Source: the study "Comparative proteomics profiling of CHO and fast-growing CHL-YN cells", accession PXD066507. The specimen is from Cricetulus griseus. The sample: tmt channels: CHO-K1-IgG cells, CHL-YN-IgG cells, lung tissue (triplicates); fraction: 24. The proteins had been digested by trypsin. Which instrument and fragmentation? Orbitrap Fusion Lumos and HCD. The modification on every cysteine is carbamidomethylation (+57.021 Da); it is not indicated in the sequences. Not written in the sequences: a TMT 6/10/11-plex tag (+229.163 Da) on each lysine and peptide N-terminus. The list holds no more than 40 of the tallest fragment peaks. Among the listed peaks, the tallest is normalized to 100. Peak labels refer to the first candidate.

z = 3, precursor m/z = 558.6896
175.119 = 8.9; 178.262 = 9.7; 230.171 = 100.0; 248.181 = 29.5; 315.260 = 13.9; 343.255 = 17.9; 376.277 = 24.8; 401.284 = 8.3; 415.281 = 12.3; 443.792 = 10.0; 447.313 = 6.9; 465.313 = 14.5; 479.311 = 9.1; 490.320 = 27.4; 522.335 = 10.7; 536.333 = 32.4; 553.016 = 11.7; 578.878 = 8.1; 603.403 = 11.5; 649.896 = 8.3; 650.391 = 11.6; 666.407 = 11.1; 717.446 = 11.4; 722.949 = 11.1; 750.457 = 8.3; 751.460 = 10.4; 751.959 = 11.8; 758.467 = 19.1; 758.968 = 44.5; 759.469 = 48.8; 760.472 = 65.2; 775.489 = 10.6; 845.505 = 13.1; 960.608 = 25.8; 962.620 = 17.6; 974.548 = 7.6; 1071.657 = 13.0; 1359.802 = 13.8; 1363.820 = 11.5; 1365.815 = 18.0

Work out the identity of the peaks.
* 230.171 = cleaved tag
* 536.333 = b6++
* 490.320 = y2
* 376.277 = y1
* 343.255 = b1
* 315.260 = a1
* 845.505 = y6
* 1071.657 = b6
* 415.281 = b3++
* 553.016 = p-NH3+++
* 603.403 = y3
* 717.446 = y4
* 666.407 = y8++
* 443.792 = b4++
* 479.311 = b5++
* 649.896 = b8++
* 974.548 = y7

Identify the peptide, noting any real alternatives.
LKEGANINK
Estimated probability: 99%

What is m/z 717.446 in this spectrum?
The peak at m/z 717.446 is assigned to y4, which represents the last 4 residues (NINK), charge 1+.

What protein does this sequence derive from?
plus-end-directed kinesin ATPase (I79_005302, G3H4T6), residues 400 to 408; it is shared, with other genes numbering 3.